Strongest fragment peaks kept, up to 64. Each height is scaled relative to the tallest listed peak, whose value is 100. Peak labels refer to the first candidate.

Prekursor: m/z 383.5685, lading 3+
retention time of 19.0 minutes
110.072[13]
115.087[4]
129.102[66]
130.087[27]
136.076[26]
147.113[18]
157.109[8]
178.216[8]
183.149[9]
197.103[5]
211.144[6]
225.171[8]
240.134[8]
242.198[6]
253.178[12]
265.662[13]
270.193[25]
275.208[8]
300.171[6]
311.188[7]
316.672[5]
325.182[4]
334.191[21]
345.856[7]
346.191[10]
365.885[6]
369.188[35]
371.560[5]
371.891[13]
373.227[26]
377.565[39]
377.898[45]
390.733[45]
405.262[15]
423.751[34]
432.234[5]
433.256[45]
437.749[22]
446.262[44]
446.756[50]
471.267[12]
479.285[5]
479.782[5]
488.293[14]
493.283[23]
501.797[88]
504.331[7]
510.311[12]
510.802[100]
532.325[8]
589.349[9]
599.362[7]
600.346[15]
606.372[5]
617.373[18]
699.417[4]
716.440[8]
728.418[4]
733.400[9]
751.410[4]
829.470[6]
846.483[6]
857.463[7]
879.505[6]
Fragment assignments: y1 (147.113) | y2 (275.208) | y5 (617.373) | y6 (716.440) | y7 (879.505) | b2 (270.193) | b3 (433.256) | b4 (532.325) | b5 (589.349) | b6++ (373.227) | b7++ (437.749) | b8++ (501.797) | y1-H2O (129.102) | y1-NH3 (130.087) | y5-H2O (599.362) | y5-NH3 (600.346) | y6-NH3 (699.417) | b6-NH3 (728.418) | b7-NH3 (857.463) | b8-NH3++ (493.283) | a2 (242.198) | a3 (405.262) | a4 (504.331) | precursor-H2O+++ (377.565) | int GREK (471.267) | imm. Y (136.076) | precursor-H2O+++ M+1 (377.898)
Rank 1: RLYVGREKK (confidence 0.99)
PTMs: none
Calculated monoisotopic mass: 1147.6826 Da
Share of listed intensity explained: 51%
Precursor neutral mass: 1147.684 Da

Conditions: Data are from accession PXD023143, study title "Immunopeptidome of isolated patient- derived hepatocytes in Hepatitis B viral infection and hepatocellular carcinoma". Sample origin: Homo sapiens. Conditions of this sample: extract: HLA-I bound peptides (immunoprecipitation). Protease digestion: not performed. The spectra come from Orbitrap Fusion Lumos, and fragmentation was by HCD.